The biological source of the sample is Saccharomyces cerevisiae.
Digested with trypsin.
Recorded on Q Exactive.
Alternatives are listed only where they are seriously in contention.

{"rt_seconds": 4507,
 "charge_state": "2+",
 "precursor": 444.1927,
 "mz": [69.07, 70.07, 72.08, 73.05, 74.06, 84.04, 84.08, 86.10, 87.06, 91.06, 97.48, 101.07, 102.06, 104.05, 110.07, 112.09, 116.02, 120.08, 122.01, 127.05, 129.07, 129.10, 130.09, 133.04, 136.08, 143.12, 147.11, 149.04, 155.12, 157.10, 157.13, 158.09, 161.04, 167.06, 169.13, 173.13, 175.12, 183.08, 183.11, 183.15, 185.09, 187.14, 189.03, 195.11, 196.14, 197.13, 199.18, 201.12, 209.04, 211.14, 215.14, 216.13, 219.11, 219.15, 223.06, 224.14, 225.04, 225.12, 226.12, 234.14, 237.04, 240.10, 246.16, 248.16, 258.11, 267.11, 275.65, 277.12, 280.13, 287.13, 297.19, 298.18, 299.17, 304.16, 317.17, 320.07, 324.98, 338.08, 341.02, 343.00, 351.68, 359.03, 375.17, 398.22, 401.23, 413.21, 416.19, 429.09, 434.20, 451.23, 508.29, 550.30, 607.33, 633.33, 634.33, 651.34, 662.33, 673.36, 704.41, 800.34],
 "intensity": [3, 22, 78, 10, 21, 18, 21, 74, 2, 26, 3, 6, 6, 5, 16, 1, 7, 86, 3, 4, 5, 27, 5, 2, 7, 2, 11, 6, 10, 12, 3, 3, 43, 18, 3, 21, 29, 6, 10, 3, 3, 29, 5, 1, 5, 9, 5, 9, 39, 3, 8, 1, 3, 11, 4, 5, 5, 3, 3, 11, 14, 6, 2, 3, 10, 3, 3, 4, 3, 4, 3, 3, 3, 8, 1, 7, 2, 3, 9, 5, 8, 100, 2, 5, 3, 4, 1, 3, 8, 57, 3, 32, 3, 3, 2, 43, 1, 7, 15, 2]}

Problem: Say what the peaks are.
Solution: {"175.12": "y1", "304.16": "y2", "451.23": "y3", "550.30": "y4", "275.65": "y4 2+", "651.34": "y5", "800.34": "y6", "237.04": "b2", "338.08": "b3", "158.09": "y1-NH3", "287.13": "y2-NH3", "434.20": "y3-NH3", "633.33": "y5-H2O", "317.17": "y5-H2O 2+", "320.07": "b3-H2O", "209.04": "a2", "72.08": "Imm-V", "74.06": "Imm-T", "84.04": "Imm-E-H2O", "102.06": "Imm-E", "112.09": "Imm-R-NH3", "120.08": "Imm-F"}

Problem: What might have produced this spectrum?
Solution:
- SC[+45.9877]TVFER 99%

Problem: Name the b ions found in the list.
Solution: b2 and b3.